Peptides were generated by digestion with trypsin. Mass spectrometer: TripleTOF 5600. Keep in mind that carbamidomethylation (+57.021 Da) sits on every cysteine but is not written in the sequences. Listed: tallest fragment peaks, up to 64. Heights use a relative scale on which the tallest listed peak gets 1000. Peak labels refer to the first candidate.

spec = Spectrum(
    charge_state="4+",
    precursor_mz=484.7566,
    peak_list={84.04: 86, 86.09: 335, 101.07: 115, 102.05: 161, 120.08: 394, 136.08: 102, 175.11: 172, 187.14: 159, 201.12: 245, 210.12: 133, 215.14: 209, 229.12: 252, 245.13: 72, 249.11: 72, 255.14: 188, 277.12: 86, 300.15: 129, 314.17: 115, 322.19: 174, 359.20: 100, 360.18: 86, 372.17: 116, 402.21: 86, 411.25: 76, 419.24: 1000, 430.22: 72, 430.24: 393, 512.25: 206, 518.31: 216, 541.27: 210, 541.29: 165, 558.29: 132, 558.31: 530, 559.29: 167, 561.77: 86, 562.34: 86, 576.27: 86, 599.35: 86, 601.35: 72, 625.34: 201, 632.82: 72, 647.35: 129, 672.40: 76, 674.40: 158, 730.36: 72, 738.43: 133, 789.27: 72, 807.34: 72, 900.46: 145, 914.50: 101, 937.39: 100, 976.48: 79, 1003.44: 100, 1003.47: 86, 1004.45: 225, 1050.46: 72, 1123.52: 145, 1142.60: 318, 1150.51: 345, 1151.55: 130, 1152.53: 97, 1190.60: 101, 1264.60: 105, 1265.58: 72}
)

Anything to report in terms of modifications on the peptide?
No modifications to list.

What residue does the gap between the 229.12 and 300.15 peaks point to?
Delta = 71.03; match: alanine (A) (residue mass 71.04).

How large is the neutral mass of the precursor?
The m/z less the proton mass (1.00728), all multiplied by 4, is 1934.997 Da.

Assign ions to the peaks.
419.24 [y3], 120.08 [imm F], 86.09 [imm L/I], 1142.60 [b10], 229.12 [b2], 201.12 [a2], 518.31 [y4], 322.19 [y2], 102.05 [imm E], 900.46 [b8], 210.12 [y3²⁺], 647.35 [y5], 300.15 [b3], 372.17 [internal-EEL], 314.17 [internal-EAL], 84.04 [imm E-H2O], 402.21 [y3-NH3]

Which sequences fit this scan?
VEALTKEELEFEVPFR
Estimated confidence: very strong, 99%

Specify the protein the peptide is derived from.
FACT complex subunit SPT16 (SUPT16H, Q9Y5B9), residues 787 to 802.